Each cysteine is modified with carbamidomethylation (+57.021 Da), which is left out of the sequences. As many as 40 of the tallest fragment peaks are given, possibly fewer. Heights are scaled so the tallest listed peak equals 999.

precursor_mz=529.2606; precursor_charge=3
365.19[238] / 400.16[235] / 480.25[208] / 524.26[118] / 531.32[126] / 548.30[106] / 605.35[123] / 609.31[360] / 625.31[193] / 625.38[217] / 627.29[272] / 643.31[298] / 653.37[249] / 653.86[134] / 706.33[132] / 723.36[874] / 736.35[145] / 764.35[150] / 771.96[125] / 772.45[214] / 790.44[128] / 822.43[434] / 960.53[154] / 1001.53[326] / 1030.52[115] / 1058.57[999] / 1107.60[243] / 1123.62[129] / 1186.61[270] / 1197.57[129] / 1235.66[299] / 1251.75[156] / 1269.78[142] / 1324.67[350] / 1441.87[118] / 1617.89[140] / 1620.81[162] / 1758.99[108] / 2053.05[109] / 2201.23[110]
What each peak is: y4 = 609.31 | y5 = 723.36 | y6 = 822.43 | y7(2+) = 480.25 | y8 = 1030.52 | y10 = 1186.61 | b3 = 400.16 | b6 = 627.29 | b7 = 764.35 | b12(2+) = 706.33 | a7 = 736.35 | int(HVGA) = 365.19
Leading candidate: DFHVGAHVNTFWR, 99%
Modifications: none; Chemical formula: C74H100N22O18; Calculated monoisotopic mass: 1584.7586 Da; Backbone bonds with an ion: 7 of 12; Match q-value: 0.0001; From protein: Cleavage and polyadenylation specificity factor subunit 1 (Cpsf1, Q9EPU4); Residues: 1299-1311; Protein's organism: Mus musculus; Cleavage: one end was not made by the enzyme

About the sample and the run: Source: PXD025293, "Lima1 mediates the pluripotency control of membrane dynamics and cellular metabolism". Sample organism: Mus musculus. Sample conditions: treatment: proximity-dependent biotinylation of Lima1 interactors; extract: anti-biotin antibody enrichment of biotinylated peptides. Protease: trypsin. MS instrument: timsTOF Pro. Fragments with a clear isotope pattern were recalculated as singly charged ions.